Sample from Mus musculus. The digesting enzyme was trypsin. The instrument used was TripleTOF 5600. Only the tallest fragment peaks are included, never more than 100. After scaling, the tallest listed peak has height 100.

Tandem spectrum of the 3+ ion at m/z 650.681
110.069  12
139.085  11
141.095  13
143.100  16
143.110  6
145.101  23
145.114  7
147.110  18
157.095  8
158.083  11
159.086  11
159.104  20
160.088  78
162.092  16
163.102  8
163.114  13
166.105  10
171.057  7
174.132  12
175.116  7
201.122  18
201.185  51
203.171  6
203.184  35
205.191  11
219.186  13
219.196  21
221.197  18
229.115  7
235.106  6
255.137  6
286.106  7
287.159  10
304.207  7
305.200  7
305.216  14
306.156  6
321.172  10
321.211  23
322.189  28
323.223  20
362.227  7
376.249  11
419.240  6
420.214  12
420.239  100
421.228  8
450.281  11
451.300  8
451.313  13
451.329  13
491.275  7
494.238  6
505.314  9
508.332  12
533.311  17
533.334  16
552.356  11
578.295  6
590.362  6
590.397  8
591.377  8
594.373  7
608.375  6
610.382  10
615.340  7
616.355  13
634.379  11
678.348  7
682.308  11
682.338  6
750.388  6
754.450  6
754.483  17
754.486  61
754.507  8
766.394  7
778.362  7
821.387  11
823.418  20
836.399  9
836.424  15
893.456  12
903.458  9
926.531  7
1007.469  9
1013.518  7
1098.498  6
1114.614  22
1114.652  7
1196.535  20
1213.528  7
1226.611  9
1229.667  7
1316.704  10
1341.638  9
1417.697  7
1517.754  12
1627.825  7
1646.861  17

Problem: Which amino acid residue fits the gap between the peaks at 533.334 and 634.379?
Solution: The spacing comes out at 101.045. That corresponds to threonine (T), residue mass 101.048.

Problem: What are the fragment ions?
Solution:
451.313	y1
754.486	y3
926.531	y5
1114.614	y7
1229.667	y8
1417.697	y10
420.239	b1
533.334	b2
634.379	b3
836.424	b5
1196.535	b9
590.397	y2-NH3
616.355	b3-H2O

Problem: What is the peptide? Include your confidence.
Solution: [iTRAQ8plex]-DITSDTSGDFRK[iTRAQ8plex]
How sure: very strong, 99%

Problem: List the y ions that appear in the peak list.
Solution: y1, y3, y5, y7, y8 and y10.

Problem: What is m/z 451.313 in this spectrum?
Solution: Assignment for m/z 451.313: y1, i.e. the last residue (K), charge 1+.